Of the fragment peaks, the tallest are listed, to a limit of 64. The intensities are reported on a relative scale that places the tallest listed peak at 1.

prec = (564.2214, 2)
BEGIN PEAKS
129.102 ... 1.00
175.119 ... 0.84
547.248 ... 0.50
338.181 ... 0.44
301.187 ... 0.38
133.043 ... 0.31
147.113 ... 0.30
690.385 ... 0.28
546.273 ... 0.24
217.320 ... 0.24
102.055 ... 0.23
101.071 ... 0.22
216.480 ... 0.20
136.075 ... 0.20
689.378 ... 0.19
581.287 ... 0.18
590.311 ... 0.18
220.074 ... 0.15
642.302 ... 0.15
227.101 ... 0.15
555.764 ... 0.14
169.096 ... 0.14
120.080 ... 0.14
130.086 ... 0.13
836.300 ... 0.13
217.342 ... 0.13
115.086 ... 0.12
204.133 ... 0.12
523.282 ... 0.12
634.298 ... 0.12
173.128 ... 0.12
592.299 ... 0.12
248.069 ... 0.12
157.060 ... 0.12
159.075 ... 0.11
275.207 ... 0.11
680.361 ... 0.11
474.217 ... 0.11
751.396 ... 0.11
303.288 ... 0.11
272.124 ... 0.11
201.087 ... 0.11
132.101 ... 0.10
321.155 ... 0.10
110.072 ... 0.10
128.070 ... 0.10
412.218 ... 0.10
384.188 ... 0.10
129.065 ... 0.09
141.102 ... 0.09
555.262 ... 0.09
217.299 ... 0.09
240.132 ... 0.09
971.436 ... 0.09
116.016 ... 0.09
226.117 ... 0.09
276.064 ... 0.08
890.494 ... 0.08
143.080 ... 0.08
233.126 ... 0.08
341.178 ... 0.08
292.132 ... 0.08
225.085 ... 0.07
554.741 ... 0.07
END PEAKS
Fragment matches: 132.101 = y1 | 292.132 = y2 | 474.217 = b4 | 836.300 = b7 | 240.132 = b2-18 | 272.124 = b5-18^2 | 102.055 = E immonium | 133.043 = C(cam) immonium
Interpretation: KESESC(+57.02)DC(+57.02)L
Estimated confidence: weak, 55%
Runners-up: -
Measured neutral mass: 1126.428 Da

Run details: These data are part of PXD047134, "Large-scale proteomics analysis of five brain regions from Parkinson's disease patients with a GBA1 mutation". The sample was sourced from Homo sapiens. Sample conditions: material: brain tissue; clinical group: control. Enzymatic digestion was performed using trypsin. Mass spectrometer Q Exactive HF, fragmentation HCD.